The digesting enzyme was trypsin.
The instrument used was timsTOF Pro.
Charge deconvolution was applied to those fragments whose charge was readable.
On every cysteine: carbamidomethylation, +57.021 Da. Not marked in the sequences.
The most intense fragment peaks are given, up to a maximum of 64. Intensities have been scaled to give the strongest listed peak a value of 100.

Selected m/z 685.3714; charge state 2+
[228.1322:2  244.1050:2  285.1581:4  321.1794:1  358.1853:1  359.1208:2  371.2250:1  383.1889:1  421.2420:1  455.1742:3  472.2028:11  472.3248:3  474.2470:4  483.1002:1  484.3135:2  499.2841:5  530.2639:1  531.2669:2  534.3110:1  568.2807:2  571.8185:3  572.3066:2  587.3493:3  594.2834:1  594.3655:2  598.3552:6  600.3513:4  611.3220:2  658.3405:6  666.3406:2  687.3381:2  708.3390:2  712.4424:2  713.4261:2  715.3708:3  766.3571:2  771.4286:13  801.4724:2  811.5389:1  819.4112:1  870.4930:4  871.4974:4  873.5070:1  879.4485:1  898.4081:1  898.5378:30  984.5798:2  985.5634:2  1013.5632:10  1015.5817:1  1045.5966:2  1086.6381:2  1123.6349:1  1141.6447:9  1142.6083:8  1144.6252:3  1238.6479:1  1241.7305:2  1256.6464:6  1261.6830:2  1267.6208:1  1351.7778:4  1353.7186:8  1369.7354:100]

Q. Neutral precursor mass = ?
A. 1368.728 Da, the result of (m/z minus 1.00728) times 2.

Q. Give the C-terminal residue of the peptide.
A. Arginine [R].

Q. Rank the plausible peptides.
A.
1. INEDPK[hydroxyisobutyryl]DALLR [90%]

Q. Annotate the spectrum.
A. 472.3248 = y4, 587.3493 = y5, 801.4724 = y6, 898.5378 = y7, 1013.5632 = y8, 1142.6083 = y9, 1256.6464 = y10, 228.1322 = b2, 472.2028 = b4, 898.4081 = b7, 1238.6479 = y10-H2O, 455.1742 = b4-NH3, 766.3571 = b6-NH3, 383.1889 = b6-H2O++, 1369.7354 = p, 359.1208 = int NED

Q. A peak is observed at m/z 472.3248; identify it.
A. That peak, m/z 472.3248, is y4: the last 4 residues (ALLR), charge 1+.

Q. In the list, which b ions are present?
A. b2, b4 and b7.

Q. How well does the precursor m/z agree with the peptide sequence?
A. Referenced to the computed m/z of 685.3697, the error is +2.4 ppm.